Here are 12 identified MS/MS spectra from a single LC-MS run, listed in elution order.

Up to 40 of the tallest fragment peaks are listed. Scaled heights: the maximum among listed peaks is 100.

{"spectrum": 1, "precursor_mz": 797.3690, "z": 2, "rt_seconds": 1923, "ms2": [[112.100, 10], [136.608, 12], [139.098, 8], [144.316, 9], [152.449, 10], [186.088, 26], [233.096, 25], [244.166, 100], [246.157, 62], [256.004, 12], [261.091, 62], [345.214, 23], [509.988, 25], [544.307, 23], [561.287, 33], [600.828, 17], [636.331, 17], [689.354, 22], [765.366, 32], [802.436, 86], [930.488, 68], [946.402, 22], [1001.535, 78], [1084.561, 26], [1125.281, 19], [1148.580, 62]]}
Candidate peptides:
1. MEGQM(ox)AQLQESTPK (0.99)
Protein's organism: Homo sapiens | Residues the ladder does not order: M1-E2, G3-Q4, E10-S11, P13-K14
Fragment annotation: 244.166 (y2), 345.214 (y3), 561.287 (y5), 689.354 (y6), 802.436 (y7), 930.488 (y8), 1001.535 (y9), 1148.580 (y10), 261.091 (b2), 1084.561 (y10-CH4SO), 233.096 (a2), 765.366 (p-CH4SO++), 186.088 (GQ internal)

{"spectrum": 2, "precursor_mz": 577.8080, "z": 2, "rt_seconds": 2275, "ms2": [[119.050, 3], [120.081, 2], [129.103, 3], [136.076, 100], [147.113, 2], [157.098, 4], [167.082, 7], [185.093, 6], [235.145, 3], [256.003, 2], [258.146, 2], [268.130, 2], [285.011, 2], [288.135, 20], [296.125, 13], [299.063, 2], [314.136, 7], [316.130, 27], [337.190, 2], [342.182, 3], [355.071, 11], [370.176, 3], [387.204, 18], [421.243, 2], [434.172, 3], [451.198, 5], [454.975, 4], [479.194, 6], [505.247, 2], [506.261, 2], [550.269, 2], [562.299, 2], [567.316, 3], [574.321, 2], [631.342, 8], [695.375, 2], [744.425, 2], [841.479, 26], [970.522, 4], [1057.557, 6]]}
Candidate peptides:
1. PSEPLGGLEQK (0.99)
Protein's organism: Homo sapiens | Residues the ladder does not order: G7-Q10
Fragment annotation: 147.113 (y1), 574.321 (y5), 631.342 (y6), 744.425 (y7), 841.479 (y8), 421.243 (y8++), 970.522 (y9), 1057.557 (y10), 185.093 (b2), 314.136 (b3), 129.103 (y1-H2O), 258.146 (y2-NH3), 167.082 (b2-H2O), 296.125 (b3-H2O), 506.261 (b5-H2O), 157.098 (a2), 567.316 (PLGGLE internal)

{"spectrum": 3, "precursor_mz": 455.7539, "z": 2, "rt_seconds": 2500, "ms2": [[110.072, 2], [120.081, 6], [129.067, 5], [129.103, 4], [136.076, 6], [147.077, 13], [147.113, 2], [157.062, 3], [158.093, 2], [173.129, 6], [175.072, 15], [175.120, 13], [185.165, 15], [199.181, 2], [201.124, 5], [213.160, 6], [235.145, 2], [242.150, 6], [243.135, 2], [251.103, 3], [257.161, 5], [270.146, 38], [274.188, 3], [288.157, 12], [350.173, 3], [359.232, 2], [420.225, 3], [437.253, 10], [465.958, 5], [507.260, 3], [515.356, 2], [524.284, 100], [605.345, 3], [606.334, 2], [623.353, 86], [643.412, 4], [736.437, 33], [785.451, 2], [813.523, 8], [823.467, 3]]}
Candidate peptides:
1. SSLVSYVR (0.99)
Protein's organism: Homo sapiens | Residues the ladder does not order: none
Fragment annotation: 175.120 (y1), 274.188 (y2), 437.253 (y3), 524.284 (y4), 623.353 (y5), 736.437 (y6), 823.467 (y7), 175.072 (b2), 288.157 (b3), 158.093 (y1-NH3), 257.161 (y2-NH3), 420.225 (y3-NH3), 507.260 (y4-NH3), 605.345 (y5-H2O), 157.062 (b2-H2O), 270.146 (b3-H2O), 147.077 (a2), 173.129 (SL-CO internal), 185.165 (LV-CO internal), 201.124 (SL internal), 213.160 (LV internal), 251.103 (SY internal), 350.173 (VSY internal), 136.076 (immonium Y)

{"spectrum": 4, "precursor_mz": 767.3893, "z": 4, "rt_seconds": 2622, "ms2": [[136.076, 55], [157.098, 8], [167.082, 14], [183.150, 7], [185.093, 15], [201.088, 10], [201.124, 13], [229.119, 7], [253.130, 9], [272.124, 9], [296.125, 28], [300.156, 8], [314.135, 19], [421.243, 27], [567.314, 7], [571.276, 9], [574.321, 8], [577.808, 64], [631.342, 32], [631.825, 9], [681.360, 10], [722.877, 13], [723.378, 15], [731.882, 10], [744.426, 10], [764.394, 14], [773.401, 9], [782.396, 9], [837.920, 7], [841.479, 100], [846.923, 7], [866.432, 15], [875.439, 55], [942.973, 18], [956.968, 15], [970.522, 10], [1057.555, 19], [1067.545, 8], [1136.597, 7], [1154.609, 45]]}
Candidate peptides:
1. EVAEAAKPHLSEVTTEGYPSEPLGGLEQK (0.98)
Protein's organism: Homo sapiens | Residues the ladder does not order: E1-V2, E4-A6, K7-E12, T15-E16, G25-K29
Fragment annotation: 574.321 (y5), 631.342 (y6), 744.426 (y7), 841.479 (y8), 421.243 (y8++), 970.522 (y9), 1057.555 (y10), 1154.609 (y11), 577.808 (y11++), 229.119 (b2), 300.156 (b3), 571.276 (b6), 631.825 (b12++), 681.360 (b13++), 731.882 (b14++), 846.923 (b16++), 875.439 (b17++), 956.968 (b18++), 1136.597 (y11-H2O), 722.877 (b14-H2O++), 773.401 (b15-H2O++), 837.920 (b16-H2O++), 866.432 (b17-H2O++), 201.124 (a2), 157.098 (PS-CO internal), 167.082 (PS-H2O internal), 185.093 (PS internal), 201.088 (AE internal), 272.124 (AEA internal), 296.125 (PSE-H2O internal), 314.135 (PSE internal), 567.314 (PLGGLE internal), 136.076 (immonium Y), 723.378 (b14-H2O++ iso1)

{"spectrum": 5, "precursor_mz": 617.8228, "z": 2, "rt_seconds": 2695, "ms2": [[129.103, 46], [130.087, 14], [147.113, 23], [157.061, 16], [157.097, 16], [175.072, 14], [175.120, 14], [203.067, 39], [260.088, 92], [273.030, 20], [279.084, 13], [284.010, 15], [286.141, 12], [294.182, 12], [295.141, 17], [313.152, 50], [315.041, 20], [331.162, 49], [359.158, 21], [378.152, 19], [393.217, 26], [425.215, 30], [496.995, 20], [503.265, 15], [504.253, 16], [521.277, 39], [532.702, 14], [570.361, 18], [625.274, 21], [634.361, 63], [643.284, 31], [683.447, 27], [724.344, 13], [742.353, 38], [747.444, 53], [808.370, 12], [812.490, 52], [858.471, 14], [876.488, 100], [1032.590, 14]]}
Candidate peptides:
1. SDGVELLQM(ox)VK (0.99)
Protein's organism: Homo sapiens | Residues the ladder does not order: S1-D2, M9-V10
Fragment annotation: 147.113 (y1), 393.217 (y3), 521.277 (y4), 634.361 (y5), 747.444 (y6), 876.488 (y7), 203.067 (b2), 260.088 (b3), 359.158 (b4), 129.103 (y1-H2O), 130.087 (y1-NH3), 503.265 (y4-H2O), 504.253 (y4-NH3), 570.361 (y5-CH4SO), 683.447 (y6-CH4SO), 812.490 (y7-CH4SO), 858.471 (y7-H2O), 175.072 (a2), 331.162 (a4), 157.097 (GV internal), 286.141 (GVE internal)

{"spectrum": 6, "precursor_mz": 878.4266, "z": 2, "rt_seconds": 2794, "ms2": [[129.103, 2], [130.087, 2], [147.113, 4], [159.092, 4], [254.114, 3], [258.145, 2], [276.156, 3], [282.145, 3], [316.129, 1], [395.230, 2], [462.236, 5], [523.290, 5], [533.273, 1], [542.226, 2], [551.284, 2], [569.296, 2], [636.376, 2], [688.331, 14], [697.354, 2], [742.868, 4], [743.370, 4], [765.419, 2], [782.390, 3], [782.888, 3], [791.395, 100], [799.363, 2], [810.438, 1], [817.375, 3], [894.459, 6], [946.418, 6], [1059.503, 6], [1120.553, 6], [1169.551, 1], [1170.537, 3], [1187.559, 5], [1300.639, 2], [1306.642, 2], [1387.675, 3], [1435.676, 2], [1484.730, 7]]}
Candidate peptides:
1. SSPPSLQIEEPEWEK (0.99)
Protein's organism: Homo sapiens | Residues the ladder does not order: P11-E12
Fragment annotation: 147.113 (y1), 276.156 (y2), 462.236 (y3), 688.331 (y5), 817.375 (y6), 946.418 (y7), 1059.503 (y8), 1187.559 (y9), 1300.639 (y10), 1387.675 (y11), 1484.730 (y12), 742.868 (y12++), 791.395 (y13++), 569.296 (b6), 697.354 (b7), 810.438 (b8), 129.103 (y1-H2O), 130.087 (y1-NH3), 258.145 (y2-H2O), 799.363 (y6-H2O), 1169.551 (y9-H2O), 1170.537 (y9-NH3), 782.390 (y13-H2O++), 782.888 (y13-NH3++), 254.114 (b3-H2O), 551.284 (b6-H2O), 282.145 (SPP internal), 316.129 (EW internal), 395.230 (PPSL internal), 523.290 (PPSLQ internal), 542.226 (EPEW internal), 636.376 (PPSLQI internal), 159.092 (immonium W), 743.370 (y12++ iso1)

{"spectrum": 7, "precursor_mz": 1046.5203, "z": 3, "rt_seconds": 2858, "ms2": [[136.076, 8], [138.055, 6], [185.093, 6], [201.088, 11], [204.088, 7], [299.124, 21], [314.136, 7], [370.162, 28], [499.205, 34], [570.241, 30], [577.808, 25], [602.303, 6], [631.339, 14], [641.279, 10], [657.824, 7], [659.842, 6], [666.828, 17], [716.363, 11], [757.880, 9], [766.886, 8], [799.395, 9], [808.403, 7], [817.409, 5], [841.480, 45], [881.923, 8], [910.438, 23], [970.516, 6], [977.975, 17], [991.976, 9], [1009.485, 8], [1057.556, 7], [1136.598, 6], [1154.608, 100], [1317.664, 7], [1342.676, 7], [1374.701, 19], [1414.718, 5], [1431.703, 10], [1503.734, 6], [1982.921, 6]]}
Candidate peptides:
1. AEVAEAAKPHLSEVTTEGYPSEPLGGLEQK (0.90)
Protein's organism: Homo sapiens | Residues the ladder does not order: A1-E2, V3-T16, P23-L24, G25-K30
Fragment annotation: 631.339 (y6), 841.480 (y8), 970.516 (y9), 1057.556 (y10), 1154.608 (y11), 577.808 (y11++), 1317.664 (y12), 1374.701 (y13), 1503.734 (y14), 201.088 (b2), 1136.598 (y11-H2O), 1414.718 (b14-H2O), 185.093 (PS internal), 314.136 (PSE internal), 136.076 (immonium Y)

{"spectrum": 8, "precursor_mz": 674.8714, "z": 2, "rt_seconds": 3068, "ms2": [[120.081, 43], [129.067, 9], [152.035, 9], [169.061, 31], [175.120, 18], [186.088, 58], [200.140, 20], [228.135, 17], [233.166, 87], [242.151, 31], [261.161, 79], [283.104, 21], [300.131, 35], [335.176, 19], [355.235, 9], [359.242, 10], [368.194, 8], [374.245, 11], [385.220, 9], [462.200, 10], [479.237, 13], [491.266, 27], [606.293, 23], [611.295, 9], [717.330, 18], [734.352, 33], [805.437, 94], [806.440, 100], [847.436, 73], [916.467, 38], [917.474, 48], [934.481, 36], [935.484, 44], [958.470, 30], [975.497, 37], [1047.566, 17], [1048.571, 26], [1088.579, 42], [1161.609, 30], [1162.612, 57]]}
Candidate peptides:
1. FLLQIQDGVGMK (0.99)
Protein's organism: Homo sapiens | Residues the ladder does not order: F1-L2, G8-V9, G10-K12
Fragment annotation: 335.176 (y3), 491.266 (y5), 606.293 (y6), 734.352 (y7), 847.436 (y8), 975.497 (y9), 1088.579 (y10), 261.161 (b2), 374.245 (b3), 717.330 (y7-NH3), 958.470 (y9-NH3), 233.166 (a2), 242.151 (LQ internal), 355.235 (LLQ internal), 120.081 (immonium F)

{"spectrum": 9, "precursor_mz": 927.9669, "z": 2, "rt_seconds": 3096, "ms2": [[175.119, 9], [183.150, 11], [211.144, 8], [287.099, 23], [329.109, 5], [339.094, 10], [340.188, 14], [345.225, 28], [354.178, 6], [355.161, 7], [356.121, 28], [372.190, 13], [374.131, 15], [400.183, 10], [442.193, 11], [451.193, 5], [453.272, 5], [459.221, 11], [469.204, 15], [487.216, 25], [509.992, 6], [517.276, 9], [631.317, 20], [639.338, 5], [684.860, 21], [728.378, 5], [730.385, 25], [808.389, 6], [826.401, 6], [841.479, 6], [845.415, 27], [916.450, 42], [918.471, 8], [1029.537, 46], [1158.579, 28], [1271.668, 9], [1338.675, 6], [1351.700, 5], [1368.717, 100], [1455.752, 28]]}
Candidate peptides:
1. GGGDLSPLELADVNGDGLR (0.99)
Protein's organism: Homo sapiens | Residues the ladder does not order: G1-D4, G15-D16, G17-L18
Fragment annotation: 175.119 (y1), 345.225 (y3), 517.276 (y5), 631.317 (y6), 730.385 (y7), 845.415 (y8), 916.450 (y9), 1029.537 (y10), 1158.579 (y11), 1271.668 (y12), 1368.717 (y13), 684.860 (y13++), 1455.752 (y14), 728.378 (y14++), 287.099 (b4), 400.183 (b5), 487.216 (b6), 826.401 (b9), 1351.700 (y13-NH3), 469.204 (b6-H2O), 808.389 (b9-H2O), 372.190 (a5), 459.221 (a6), 183.150 (PL-CO internal), 211.144 (PL internal), 340.188 (PLE internal), 453.272 (PLEL internal), 639.338 (PLELAD internal)

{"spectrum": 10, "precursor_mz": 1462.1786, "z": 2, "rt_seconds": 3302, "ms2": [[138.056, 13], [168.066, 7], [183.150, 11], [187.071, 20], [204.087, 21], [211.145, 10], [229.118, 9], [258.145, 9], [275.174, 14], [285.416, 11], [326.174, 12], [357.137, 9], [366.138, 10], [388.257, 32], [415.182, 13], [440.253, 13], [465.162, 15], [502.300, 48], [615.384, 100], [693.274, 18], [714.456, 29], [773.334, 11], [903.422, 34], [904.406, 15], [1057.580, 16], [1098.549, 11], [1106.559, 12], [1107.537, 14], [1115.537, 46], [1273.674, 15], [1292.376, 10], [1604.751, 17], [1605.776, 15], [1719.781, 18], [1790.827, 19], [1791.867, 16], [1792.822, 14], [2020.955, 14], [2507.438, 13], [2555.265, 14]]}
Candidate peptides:
1. DLGEYDPLTQADSDESEDDLVLNLQK isolated at M+1 (0.90)
Protein's organism: Homo sapiens | Residues the ladder does not order: D1-L2, G3-E4, Y5-D6, P7-L8, T9-Q10, S13-E15, S16-E17, D18-L20, Q25-K26
Fragment annotation: 275.174 (y2), 388.257 (y3), 502.300 (y4), 615.384 (y5), 714.456 (y6), 1057.580 (y9), 1273.674 (y11), 1604.751 (y14), 1719.781 (y15), 1790.827 (y16), 1115.537 (y20++), 229.118 (b2), 415.182 (b4), 693.274 (b6), 903.422 (b8), 258.145 (a3), 183.150 (PL-CO internal), 187.071 (GE internal), 211.145 (PL internal), 326.174 (DPL internal), 440.253 (PLTQ internal), 465.162 (GEYD internal)

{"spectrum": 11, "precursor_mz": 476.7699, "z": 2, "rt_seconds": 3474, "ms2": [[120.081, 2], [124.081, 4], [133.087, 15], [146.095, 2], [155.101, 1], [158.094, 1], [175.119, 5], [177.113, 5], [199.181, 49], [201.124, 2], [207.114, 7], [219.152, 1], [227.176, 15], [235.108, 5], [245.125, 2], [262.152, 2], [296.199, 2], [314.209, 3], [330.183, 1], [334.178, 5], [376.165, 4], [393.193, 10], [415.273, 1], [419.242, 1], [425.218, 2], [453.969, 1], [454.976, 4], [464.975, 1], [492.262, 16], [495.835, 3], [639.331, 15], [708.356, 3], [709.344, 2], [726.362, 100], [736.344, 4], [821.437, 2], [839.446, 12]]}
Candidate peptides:
1. LLSFVMSR (0.99)
Protein's organism: Homo sapiens | Residues the ladder does not order: none
Fragment annotation: 175.119 (y1), 262.152 (y2), 393.193 (y3), 492.262 (y4), 639.331 (y5), 726.362 (y6), 839.446 (y7), 227.176 (b2), 314.209 (b3), 158.094 (y1-NH3), 245.125 (y2-NH3), 376.165 (y3-NH3), 708.356 (y6-H2O), 821.437 (y7-H2O), 296.199 (b3-H2O), 199.181 (a2), 201.124 (LS internal), 207.114 (SF-CO internal), 235.108 (SF internal), 334.178 (SFV internal), 120.081 (immonium F)

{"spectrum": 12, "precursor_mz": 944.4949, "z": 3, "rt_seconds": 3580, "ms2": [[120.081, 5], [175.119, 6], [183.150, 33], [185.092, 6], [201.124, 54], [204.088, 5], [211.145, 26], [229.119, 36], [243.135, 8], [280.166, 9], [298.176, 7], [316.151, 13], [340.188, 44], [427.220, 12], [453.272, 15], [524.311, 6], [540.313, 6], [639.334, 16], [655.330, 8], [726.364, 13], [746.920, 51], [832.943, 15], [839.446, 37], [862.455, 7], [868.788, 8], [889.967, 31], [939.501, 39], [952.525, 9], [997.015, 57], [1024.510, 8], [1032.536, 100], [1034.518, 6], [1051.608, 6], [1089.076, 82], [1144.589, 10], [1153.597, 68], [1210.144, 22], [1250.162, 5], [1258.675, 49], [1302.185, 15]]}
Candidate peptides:
1. DLSPLELADVNGDGLRDVLLSFVMSR (0.99)
Protein's organism: Homo sapiens | Residues the ladder does not order: D1-L2, G12-D13, G14-D17, F22-S25
Fragment annotation: 175.119 (y1), 639.334 (y5), 726.364 (y6), 952.525 (y8), 1051.608 (y9), 746.920 (y13++), 832.943 (y15++), 889.967 (y16++), 939.501 (y17++), 1032.536 (y19++), 1089.076 (y20++), 1153.597 (y21++), 1210.144 (y22++), 1258.675 (y23++), 1302.185 (y24++), 229.119 (b2), 316.151 (b3), 655.330 (b6), 839.446 (b8), 997.015 (b19++), 1144.589 (y21-H2O++), 1250.162 (y23-NH3++), 201.124 (a2), 183.150 (PL-CO internal), 185.092 (SP internal), 211.145 (PL internal), 243.135 (LE internal), 280.166 (LSP-H2O internal), 298.176 (LSP internal), 340.188 (PLE internal), 427.220 (SPLE internal), 453.272 (PLEL internal), 524.311 (PLELA internal), 120.081 (immonium F)

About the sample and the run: Material from Homo sapiens was analysed. Spectra were acquired by HCD fragmentation.